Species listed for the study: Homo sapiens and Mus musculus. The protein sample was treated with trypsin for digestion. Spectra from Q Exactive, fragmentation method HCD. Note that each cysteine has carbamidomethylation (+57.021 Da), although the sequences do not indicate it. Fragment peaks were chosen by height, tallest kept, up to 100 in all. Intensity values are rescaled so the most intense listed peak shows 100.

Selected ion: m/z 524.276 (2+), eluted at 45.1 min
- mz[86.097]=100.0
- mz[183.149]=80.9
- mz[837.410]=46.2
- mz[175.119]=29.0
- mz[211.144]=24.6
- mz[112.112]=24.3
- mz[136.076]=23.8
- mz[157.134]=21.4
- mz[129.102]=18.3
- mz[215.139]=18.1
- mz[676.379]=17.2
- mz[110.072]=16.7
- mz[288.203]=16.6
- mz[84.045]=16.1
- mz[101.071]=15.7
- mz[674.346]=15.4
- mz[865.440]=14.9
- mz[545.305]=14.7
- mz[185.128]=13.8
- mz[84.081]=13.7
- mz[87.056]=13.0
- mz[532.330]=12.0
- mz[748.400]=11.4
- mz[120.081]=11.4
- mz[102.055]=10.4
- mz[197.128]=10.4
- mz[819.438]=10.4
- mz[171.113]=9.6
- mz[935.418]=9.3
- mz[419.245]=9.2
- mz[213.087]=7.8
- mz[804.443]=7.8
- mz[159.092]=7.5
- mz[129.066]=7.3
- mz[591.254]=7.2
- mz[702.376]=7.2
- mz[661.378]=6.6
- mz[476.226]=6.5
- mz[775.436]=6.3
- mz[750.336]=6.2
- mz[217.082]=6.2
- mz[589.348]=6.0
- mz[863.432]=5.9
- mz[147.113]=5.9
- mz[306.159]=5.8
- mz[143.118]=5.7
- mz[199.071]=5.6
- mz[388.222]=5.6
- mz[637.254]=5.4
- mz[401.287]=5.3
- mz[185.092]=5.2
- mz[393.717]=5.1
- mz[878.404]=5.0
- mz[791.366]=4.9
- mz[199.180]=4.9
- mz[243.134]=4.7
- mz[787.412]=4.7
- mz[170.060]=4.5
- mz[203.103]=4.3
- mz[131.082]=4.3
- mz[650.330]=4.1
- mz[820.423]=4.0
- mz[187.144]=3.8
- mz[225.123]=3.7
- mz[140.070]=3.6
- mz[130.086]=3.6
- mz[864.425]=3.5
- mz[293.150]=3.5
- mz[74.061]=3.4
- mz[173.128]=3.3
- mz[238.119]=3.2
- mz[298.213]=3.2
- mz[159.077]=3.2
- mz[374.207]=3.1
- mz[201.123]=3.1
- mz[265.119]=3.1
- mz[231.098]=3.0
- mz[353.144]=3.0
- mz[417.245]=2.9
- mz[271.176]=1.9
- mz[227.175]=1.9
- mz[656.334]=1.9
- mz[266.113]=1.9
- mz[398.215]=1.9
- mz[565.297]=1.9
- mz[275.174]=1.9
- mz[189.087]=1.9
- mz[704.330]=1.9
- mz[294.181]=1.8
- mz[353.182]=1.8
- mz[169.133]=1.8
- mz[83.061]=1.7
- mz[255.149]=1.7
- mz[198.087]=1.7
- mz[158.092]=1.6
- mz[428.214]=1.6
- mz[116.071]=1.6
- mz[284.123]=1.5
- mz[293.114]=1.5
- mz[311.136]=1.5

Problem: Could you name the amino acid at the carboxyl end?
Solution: Residue: arginine (R).

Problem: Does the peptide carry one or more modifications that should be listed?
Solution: None to report.

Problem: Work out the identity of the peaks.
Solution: {"L/I immonium": 86.097, "y1": 175.119, "a2": 157.134, "b2": 185.128, "N immonium": 87.056, "y6": 750.336, "y7": 863.432, "y2": 306.159, "y5": 637.254, "b3": 298.213, "y1-NH3": 158.092}

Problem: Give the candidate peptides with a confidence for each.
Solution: ALLLCNGMR [95%]
Probably mixed in: ETASELLMR/2 at m/z 525.27, with b2 231.098, y3 419.245, y4 532.330, y6 748.400, y7 819.438